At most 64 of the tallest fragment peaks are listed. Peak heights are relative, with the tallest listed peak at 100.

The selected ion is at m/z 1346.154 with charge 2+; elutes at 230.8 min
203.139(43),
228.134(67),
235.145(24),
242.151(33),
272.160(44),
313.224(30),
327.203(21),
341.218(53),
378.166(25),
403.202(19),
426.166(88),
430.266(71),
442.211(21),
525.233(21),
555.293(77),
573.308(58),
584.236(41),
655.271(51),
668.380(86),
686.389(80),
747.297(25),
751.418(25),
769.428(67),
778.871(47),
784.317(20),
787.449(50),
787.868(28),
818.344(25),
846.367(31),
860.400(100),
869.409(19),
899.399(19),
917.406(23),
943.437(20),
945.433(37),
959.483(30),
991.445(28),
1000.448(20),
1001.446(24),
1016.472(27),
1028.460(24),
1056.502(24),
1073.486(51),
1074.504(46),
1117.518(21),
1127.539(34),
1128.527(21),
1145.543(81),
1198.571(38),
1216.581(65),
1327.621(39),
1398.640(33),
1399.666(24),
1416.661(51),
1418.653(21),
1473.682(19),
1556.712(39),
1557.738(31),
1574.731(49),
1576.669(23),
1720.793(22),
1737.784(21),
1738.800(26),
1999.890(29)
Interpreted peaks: 203.139 (y2) | 430.266 (y5) | 272.160 (b3) | 403.202 (b4) | 573.308 (b6) | 686.389 (b7) | 787.449 (b8) | 959.483 (b10) | 1074.504 (b11) | 1145.543 (b12) | 1216.581 (b13) | 1416.661 (b15) | 1473.682 (b16) | 1574.731 (b17) | 1737.784 (b18) | 1999.890 (b20) | 442.211 (b5-H2O) | 555.293 (b6-H2O) | 668.380 (b7-H2O) | 769.428 (b8-H2O) | 1056.502 (b11-H2O) | 1127.539 (b12-H2O) | 1198.571 (b13-H2O) | 1327.621 (b14-H2O) | 1398.640 (b15-H2O) | 1556.712 (b17-H2O) | 228.134 (VGA internal) | 242.151 (GAL internal) | 327.203 (VVGA internal) | 341.218 (VGAL internal) | 378.166 (DYV internal) | 426.166 (YFD internal) | 525.233 (FDYV internal) | 1738.800 (b18 M+1)
ID: TVAMGLLTGDDAAEAGTYFDYVVGALA 99%
Residues the ladder does not order: T1-A3, G5-L6, G9-D10, E14-A15, F19-D20, Y21-V22, V23-A25, L26-A27

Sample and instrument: The study examines how naturally resistant marine Synechococcus cyanobacteria resist infection by specialist and generalist cyanophages, and whether resistance acts outside the cell (blocking entry) or inside it (arrest during infection). Proteomics was run on cyanobacterial cultures infected with cyanophages, plus an uninfected culture. Sample details: organism: Synechococcus; treatment: cyanophage infection. Proteolysis: trypsin. Fragmentation by HCD; spectra measured on Q Exactive.